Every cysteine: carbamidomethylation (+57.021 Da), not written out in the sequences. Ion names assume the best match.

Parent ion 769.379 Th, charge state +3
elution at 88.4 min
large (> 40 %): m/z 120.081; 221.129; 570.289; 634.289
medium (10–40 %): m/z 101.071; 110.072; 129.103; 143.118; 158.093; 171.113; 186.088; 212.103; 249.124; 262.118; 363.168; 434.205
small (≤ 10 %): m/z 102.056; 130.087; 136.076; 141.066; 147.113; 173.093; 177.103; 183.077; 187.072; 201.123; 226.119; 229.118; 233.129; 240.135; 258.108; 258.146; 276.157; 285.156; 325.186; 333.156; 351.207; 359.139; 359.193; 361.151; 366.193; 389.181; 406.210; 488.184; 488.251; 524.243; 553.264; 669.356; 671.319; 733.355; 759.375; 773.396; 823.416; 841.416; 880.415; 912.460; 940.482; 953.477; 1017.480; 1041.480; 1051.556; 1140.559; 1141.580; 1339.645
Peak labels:
y1 +K 147.113
y2 +E 276.157
y5 +PNM[Oxidation] 634.289
y8 +HFV 1017.480
b2 +TF 249.124
b3 +N 363.168
b4 +A 434.205
b7 +VEA 733.355
y1-H2O 129.103
y1-NH3 130.087
y2-H2O 258.146
y3-CH4SO 359.193
y5-CH4SO 570.289
y6-CH4SO 669.356
a2 221.129
a4 406.210
int. AV-CO 143.118
int. NA-CO 158.093
int. AV 171.113
int. NA 186.088
int. GE 187.072
int. SL 201.123
int. PN 212.103
int. VE 229.118
int. EAG 258.108
int. FN 262.118
int. NAV 285.156
int. FNA 333.156
int. PNM[Oxidation] 359.139
int. PNM[Oxidation]E 488.184
Imm-E 102.056
Imm-H 110.072
Imm-F 120.081
Candidates:
#1 TFNAVEAGIGESLHFVPNM[Oxidation]EK - 0.99
Modifications: oxidation on M19 | Elemental formula: C102H156N26O33S | Backbone bonds with an ion: 8 of 20 | Source protein: ABC transporter domain-containing protein (HMPREF9195_02272, A0AA87NKU6) | Location: 332-352 | Residues whose order the peaks leave open: T1-F2, V5-A7, G8-L13, H14-V16, P17-M19

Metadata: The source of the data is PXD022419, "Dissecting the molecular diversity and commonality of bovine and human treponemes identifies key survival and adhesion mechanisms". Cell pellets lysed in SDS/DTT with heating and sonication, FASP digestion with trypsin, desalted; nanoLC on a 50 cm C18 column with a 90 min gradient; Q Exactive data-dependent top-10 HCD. Conditions of this sample: organism: Treponema sp. T19; material: cell pellet. Proteins were digested with trypsin. Instrument | Q Exactive.